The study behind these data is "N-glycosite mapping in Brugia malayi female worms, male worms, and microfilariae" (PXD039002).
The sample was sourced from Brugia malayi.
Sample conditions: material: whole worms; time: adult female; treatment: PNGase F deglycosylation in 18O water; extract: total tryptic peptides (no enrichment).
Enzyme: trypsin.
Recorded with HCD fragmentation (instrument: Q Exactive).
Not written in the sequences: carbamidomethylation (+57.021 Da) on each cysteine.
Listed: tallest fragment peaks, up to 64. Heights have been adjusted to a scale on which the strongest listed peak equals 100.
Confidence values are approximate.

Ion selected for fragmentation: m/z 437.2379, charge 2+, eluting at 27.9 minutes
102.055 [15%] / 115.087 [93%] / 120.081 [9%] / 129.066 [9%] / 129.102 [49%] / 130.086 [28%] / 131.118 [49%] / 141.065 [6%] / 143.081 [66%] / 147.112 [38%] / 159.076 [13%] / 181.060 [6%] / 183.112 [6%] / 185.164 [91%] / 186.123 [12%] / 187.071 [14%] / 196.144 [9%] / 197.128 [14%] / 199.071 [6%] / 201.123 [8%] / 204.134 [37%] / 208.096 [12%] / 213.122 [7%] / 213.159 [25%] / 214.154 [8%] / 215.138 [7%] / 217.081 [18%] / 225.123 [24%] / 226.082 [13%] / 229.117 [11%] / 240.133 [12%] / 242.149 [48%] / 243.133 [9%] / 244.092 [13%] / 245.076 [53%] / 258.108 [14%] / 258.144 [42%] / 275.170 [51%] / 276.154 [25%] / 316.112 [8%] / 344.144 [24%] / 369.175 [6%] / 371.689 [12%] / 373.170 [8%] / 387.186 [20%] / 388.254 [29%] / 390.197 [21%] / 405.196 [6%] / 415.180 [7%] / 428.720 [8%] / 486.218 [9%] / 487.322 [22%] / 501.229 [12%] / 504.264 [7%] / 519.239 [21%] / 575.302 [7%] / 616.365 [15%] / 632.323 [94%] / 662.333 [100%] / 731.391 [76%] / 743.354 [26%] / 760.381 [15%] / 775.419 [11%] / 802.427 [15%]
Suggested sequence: AADEVIAGK
Probability correct: 99%
Next best: none close
Mods: none
Formula: C37H64N10O14
Monoisotopic mass: 872.4603 Da
Intensity explained: 46%
Cleavages seen: 8 of 8
From protein: fumarate hydratase (Bma-fum-1, A0A4E9FCM9)
Taxon: Brugia malayi
Precursor neutral mass: 872.461 Da
Ions assigned: imm(E) 102.055; a2 115.087; y1-H2O 129.102; y1-NH3 130.086; b2 143.081; y1 147.112; y2-H2O 186.123; y2 204.134; internal-IAG 242.149; b3 258.108; y3-NH3 258.144; y3 275.170; internal-ADE 316.112; internal-DEV 344.144; y4 388.254; internal-ADEV 415.180; p-NH3 2+ 428.720; b5 486.218; y5 487.322; y6 616.365; y7 731.391; y8 802.427